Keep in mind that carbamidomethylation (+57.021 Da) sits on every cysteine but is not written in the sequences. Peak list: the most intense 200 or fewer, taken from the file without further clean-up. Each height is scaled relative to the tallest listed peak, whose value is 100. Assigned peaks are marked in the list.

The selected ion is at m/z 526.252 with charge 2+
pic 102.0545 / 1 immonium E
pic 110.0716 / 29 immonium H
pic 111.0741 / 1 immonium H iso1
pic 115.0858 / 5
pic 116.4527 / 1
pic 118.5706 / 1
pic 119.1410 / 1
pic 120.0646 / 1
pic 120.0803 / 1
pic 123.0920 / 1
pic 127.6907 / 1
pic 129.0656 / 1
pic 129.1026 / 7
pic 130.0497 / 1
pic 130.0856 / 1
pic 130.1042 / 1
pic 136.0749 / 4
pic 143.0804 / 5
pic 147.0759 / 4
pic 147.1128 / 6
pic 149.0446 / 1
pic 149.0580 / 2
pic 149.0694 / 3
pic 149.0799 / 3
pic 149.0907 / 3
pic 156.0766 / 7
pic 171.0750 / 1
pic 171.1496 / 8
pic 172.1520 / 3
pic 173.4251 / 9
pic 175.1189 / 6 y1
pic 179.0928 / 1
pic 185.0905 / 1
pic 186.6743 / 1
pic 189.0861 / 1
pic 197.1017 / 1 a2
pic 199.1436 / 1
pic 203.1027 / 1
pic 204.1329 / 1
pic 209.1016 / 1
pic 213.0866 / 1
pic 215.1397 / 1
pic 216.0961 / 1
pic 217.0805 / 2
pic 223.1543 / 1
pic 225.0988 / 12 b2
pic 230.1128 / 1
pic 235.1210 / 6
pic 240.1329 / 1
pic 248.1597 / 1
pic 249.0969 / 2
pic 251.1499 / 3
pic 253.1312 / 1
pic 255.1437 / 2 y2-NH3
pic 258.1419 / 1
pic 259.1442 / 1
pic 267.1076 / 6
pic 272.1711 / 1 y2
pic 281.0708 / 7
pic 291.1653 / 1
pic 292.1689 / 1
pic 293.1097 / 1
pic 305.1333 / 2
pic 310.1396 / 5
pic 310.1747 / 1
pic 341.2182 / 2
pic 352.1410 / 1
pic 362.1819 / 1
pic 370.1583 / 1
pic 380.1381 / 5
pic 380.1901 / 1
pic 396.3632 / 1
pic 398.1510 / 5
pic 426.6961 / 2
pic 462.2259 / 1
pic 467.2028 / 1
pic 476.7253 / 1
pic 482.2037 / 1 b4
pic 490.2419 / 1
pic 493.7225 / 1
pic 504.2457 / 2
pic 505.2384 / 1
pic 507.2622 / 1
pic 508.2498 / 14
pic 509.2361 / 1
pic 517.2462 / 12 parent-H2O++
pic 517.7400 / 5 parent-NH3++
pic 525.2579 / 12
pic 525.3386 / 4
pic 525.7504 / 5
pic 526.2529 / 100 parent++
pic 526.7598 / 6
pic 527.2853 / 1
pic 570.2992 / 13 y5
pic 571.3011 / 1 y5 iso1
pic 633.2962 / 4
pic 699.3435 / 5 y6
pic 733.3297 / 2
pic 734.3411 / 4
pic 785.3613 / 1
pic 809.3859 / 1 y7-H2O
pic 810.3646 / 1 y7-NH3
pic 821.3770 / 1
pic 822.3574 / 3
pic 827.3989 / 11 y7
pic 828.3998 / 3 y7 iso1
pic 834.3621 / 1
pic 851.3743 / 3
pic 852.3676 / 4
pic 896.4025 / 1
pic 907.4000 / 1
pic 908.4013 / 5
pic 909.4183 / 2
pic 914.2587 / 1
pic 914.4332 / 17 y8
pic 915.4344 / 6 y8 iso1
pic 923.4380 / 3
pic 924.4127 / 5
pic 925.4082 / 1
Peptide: HSQEPSNPR
Probability: 0.99
Modifications: none; Formula: C42H66N16O16; Intensity explained: 48%; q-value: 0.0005; Neutral mass: 1050.489 Da; Cleavage: one end was not made by the enzyme; Order taken from the database: P5-N7

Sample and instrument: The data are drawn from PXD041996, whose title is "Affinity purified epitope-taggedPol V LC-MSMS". Sample source (organism): Arabidopsis thaliana. Digestion: trypsin. MS2 spectra: HCD, acquired on Q Exactive.